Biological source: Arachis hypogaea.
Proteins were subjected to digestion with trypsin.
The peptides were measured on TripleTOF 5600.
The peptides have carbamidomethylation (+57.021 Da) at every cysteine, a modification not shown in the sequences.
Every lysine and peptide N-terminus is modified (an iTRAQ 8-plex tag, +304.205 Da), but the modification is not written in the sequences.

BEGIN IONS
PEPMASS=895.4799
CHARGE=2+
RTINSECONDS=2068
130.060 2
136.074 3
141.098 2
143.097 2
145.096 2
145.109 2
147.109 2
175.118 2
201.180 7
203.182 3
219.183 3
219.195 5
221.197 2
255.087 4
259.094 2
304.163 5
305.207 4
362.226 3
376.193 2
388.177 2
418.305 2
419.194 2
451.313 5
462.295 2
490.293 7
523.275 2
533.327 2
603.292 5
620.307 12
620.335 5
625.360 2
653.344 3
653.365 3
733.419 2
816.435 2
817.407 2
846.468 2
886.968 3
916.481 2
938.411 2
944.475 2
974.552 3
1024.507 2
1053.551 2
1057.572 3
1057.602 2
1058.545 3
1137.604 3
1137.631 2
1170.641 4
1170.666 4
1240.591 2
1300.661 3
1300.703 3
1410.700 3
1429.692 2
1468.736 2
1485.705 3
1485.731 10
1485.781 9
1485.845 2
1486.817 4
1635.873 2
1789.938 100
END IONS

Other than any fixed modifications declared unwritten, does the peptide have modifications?
No, none to report.

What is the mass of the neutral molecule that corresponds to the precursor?
M = (m/z − 1.00728) × 2 = 1788.945 Da.

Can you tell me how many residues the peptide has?
It has 13 residues.

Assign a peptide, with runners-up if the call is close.
GQYYQLLPFGSGR
Match confidence: 0.99
Could also be: none in contention

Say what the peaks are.
136.074  Y immonium
175.118  y1
376.193  y4
462.295  a2
490.293  b2
603.292  y6-NH3
620.307  y6
625.360  a3
653.365  b3
816.435  b4
846.468  y8
886.968  parent-NH3 2+
916.481  a5
944.475  b5
974.552  y9
1057.572  b6
1137.604  y10
1170.641  b7
1300.661  y11
1410.700  y12-H2O

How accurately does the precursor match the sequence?
The calculated m/z comes out at 895.4806, for an error of -0.7 ppm.

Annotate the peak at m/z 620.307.
m/z 620.307, ion y6, the last 6 residues (PFGSGR), charge 1+.

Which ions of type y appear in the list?
y1, y4, y6, y8, y9, y10 and y11.

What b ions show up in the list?
b2, b3, b4, b5, b6 and b7.